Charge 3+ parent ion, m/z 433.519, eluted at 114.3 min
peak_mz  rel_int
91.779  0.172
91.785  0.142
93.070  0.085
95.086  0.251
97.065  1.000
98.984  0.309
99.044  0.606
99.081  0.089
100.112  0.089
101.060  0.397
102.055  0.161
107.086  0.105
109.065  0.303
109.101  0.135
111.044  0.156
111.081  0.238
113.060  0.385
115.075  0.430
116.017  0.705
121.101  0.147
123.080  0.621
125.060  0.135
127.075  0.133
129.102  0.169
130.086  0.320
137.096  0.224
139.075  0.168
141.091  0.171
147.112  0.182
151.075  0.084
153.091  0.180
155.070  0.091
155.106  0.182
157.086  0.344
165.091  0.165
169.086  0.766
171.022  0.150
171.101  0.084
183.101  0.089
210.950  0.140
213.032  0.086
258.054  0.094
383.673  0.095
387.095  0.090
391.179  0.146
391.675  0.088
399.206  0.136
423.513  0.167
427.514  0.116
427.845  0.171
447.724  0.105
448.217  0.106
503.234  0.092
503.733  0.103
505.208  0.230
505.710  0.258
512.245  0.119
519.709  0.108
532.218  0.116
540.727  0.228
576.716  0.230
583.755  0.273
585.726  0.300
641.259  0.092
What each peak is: no ion series assigned
Suggested sequence: not identified

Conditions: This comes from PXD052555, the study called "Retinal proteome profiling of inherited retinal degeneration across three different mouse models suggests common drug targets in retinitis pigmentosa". Organism(s): Mus musculus. Experimental condition: material: retina; genotype: Pde6b rd10 homozygous; health: retinitis pigmentosa model; time: postnatal day 38; setting: dark rearing to postnatal day 28, then cyclic light rearing for 9 days; sex: male. The peptides come from proteins digested with trypsin. The mass spectrometer used was Q Exactive, with HCD as the fragmentation method.